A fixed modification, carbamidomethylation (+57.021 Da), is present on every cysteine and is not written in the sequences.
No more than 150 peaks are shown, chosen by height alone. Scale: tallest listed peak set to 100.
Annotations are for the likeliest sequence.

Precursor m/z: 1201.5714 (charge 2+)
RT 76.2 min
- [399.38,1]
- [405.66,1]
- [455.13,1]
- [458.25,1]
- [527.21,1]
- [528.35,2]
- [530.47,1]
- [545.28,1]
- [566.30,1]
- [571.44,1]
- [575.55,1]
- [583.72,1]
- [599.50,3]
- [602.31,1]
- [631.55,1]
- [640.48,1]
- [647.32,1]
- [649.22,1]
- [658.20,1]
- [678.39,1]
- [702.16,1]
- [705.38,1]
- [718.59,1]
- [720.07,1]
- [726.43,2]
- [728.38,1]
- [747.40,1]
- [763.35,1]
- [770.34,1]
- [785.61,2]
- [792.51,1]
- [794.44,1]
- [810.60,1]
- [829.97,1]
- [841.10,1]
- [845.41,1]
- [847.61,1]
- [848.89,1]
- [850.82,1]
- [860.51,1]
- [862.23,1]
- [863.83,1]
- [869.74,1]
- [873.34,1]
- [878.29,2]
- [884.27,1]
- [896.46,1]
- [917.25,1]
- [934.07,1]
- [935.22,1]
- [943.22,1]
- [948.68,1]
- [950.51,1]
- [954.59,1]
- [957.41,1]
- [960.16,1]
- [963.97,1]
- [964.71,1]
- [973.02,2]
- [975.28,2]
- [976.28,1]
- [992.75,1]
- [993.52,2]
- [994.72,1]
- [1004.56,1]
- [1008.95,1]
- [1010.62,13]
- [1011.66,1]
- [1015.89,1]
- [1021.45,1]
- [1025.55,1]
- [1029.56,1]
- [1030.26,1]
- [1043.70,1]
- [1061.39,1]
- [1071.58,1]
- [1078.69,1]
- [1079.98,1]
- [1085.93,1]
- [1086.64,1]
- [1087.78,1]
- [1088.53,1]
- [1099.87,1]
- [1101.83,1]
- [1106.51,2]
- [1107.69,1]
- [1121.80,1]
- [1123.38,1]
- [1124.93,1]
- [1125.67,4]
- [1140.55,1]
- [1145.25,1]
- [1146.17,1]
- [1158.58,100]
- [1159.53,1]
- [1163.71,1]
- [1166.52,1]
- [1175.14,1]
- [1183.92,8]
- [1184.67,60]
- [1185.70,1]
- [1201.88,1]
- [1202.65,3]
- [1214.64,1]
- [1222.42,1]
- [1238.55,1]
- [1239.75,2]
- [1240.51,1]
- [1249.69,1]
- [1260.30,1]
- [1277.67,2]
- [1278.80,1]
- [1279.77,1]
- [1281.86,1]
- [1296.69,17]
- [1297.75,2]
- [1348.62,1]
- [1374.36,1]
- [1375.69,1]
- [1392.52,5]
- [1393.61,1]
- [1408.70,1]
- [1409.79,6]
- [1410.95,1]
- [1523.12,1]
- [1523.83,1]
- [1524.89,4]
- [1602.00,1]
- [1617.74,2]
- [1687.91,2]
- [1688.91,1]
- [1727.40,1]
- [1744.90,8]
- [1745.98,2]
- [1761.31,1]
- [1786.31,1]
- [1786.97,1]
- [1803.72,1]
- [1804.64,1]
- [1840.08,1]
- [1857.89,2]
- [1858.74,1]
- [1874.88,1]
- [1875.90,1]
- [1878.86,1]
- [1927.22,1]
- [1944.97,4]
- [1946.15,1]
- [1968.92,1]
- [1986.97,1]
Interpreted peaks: 599.50 y5+, 1010.62 y9+, 1125.67 y10+, 1239.75 y11+, 1296.69 y12+, 1409.79 y13+, 1524.89 y14+, 1687.91 y15+, 1744.90 y16+, 1944.97 y18+, 1011.66 y9+ M+1, 1297.75 y12+ M+1, 1410.95 y13+ M+1, 1688.91 y15+ M+1, 1745.98 y16+ M+1, 1946.15 y18+ M+1
Top candidate: ACLISLGYDIGNDPQGEAEFAR[+6.0201] (prob. 0.99)
Modifications: a heavy SILAC label on R22
Chemical formula: C97[13C]6H158N28O36S
Calculated monoisotopic mass: 2401.1316 Da
Taxon: Mus musculus
Order taken from the database: A1-I4, S5-L6, P14-E17, A18-R22

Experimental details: The sample is from Mus musculus. Recorded for this sample: strain: TtT/GF; material: cultured cells; silac mix: vehicle (light) and TGFβ (heavy); fraction: fraction 1. The peptides result from digestion with trypsin. Measured on LTQ Orbitrap. MS2 resolution: low (0.5 m/z tolerance).